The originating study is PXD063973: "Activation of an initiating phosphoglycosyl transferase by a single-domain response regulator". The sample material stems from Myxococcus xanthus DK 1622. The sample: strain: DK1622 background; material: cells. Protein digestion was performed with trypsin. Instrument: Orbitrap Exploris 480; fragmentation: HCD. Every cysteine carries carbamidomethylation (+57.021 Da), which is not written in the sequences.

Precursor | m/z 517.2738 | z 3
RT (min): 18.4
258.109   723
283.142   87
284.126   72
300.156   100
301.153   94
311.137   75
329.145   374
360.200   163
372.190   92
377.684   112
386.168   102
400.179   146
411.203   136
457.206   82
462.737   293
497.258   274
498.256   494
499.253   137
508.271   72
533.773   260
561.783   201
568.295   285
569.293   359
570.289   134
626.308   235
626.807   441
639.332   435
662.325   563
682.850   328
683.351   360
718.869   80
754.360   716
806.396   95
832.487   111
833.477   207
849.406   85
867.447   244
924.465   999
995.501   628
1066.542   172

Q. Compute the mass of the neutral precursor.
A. 1548.800 Da, the result of (m/z minus 1.00728) times 3.

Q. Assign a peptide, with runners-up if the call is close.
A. IIADAAAGLDAAHNAR
Posterior probability: 99%

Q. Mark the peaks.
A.
y9 924.47
internal ADA 258.11
y7 754.36
y10 995.50
y14^2+ 662.33
y10^2+ 498.26
y13^2+ 626.81
y6 639.33
internal ADAA 329.15
y12^2+ 569.29
y9^2+ 462.74
y5 568.30
y4 497.26
y11^2+ 533.77
y8 867.45
y11 1066.54
y3 360.20
y7^2+ 377.68
internal IAD 300.16
y15^2+ 718.87

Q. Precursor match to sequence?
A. The m/z calculates to 517.2742, so the error is -0.8 ppm.